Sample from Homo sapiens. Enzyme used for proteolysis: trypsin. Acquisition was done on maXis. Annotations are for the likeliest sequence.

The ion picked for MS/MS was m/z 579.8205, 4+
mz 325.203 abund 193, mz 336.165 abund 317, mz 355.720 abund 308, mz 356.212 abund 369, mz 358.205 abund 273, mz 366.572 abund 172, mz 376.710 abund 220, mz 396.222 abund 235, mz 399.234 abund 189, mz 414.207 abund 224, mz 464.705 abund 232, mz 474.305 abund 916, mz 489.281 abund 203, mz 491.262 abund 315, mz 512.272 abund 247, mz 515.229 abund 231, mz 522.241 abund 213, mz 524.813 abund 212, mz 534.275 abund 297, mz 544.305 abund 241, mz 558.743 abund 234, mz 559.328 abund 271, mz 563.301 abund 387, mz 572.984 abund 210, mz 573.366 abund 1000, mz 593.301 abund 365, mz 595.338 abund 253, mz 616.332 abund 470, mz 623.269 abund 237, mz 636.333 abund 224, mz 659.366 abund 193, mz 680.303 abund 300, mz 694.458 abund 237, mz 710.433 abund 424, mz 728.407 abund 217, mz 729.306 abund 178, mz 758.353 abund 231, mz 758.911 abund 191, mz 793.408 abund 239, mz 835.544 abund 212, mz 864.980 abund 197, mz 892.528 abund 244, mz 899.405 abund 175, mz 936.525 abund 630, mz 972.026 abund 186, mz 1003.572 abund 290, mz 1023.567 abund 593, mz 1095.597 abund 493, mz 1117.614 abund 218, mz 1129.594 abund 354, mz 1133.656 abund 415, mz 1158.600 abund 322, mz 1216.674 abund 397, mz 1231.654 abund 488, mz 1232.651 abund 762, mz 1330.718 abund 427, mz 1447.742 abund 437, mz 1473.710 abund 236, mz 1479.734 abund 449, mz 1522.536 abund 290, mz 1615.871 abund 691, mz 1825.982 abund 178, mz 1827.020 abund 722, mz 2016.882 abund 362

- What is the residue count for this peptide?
  It has 20 residues.

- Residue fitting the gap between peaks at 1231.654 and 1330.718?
  Gap: 99.064 | Match: valine (V) | Residue mass: 99.068

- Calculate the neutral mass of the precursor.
  Evaluating 4 × (m/z − 1.00728) gives 2315.253 Da.

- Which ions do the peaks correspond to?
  [(355.720, "y6^2"), (358.205, "y3-NH3"), (474.305, "y4"), (491.262, "b4"), (573.366, "y5"), (616.332, "y11^2"), (710.433, "y6"), (758.911, "y13^2"), (864.980, "y15^2"), (936.525, "y8"), (1023.567, "y9"), (1231.654, "y11"), (1330.718, "y12"), (1615.871, "y14")]

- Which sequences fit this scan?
  TFKNPLVWVHASPEHVVVTR (99%)